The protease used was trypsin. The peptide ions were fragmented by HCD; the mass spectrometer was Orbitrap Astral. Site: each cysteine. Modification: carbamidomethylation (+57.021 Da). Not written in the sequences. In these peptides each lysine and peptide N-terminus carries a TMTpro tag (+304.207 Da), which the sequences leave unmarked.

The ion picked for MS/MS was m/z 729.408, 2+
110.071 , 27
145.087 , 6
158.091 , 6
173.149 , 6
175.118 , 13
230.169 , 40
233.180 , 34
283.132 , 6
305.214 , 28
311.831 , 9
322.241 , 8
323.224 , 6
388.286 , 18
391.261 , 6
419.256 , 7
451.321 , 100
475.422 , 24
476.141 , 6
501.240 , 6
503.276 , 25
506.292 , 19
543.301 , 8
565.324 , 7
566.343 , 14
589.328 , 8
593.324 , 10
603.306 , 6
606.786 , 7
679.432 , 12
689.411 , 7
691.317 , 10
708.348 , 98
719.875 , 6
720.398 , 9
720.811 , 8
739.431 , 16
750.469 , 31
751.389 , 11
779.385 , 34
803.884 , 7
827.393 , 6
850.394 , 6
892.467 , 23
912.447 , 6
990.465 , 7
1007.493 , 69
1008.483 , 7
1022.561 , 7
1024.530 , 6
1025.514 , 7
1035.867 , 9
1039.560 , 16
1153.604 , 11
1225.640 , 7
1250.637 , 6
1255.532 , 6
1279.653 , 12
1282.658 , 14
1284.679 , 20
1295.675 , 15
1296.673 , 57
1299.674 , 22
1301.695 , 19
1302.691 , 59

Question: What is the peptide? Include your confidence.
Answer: NSSDALDK, probability 99%

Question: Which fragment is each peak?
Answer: y(1) (451.321), y(2) (566.343), y(3) (679.432), y(4) (750.469), y(7) (1039.560), b(1) (419.256), b(2) (506.292), b(3) (593.324), b(4) (708.348), b(5) (779.385), b(6) (892.467), b(7) (1007.493), b(4)-NH3 (691.317), b(7)-NH3 (990.465), a(1) (391.261), a(3) (565.324), a(5) (751.389), precursor-H2O++ (720.398), intact tag (305.214)

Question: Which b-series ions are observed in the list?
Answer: b1, b2, b3, b4, b5, b6 and b7.

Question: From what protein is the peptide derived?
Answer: Heat shock protein HSP 90-alpha A2 (HSP90AA2P, Q14568), residues 51 to 58; it is shared, with other genes numbering 1.

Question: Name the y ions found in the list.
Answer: y1, y2, y3, y4 and y7.